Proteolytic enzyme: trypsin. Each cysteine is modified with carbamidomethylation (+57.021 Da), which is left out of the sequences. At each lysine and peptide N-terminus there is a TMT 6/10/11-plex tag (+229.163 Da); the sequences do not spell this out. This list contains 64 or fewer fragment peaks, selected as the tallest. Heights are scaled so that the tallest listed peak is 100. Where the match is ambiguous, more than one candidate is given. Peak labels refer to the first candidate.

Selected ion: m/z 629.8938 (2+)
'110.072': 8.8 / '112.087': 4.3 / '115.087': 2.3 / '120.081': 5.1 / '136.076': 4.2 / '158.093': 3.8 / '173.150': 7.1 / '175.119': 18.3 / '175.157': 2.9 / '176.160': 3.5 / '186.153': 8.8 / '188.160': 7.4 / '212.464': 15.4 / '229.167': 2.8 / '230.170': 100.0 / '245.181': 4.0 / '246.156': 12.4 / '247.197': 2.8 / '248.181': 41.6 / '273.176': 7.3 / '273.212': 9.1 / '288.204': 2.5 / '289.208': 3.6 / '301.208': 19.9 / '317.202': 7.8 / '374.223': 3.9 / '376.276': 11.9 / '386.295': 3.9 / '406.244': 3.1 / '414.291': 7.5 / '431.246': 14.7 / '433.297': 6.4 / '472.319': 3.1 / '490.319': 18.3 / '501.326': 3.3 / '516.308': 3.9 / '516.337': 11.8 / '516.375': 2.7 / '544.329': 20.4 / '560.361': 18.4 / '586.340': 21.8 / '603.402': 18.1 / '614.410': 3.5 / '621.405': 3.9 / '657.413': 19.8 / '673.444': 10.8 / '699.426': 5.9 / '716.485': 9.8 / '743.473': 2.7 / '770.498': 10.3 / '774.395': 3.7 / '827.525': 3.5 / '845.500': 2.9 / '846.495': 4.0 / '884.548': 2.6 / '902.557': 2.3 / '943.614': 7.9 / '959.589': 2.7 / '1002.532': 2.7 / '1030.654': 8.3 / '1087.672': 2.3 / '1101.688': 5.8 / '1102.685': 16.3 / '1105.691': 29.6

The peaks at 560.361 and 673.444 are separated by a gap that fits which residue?
A gap of 113.083 fits leucine or isoleucine (L/I), residue mass 113.084.

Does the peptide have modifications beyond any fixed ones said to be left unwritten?
Nope.

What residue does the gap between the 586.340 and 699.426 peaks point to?
A residue mass of 113.084, that of leucine or isoleucine (L/I), matches the observed gap of 113.086.

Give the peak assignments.
230.17 -> cleaved tag, 273.21 -> a1, 301.21 -> b1, 376.28 -> y1, 386.30 -> a2, 414.29 -> b2, 560.36 -> y3, 586.34 -> b4, 673.44 -> y4, 699.43 -> b5, 845.50 -> y6

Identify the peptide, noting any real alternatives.
AIGDLPSK [99%]

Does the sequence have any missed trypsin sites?
Zero.

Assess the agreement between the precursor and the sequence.
theoretical_mz=629.8922; error=+2.6 ppm.

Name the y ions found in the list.
y1, y3, y4 and y6.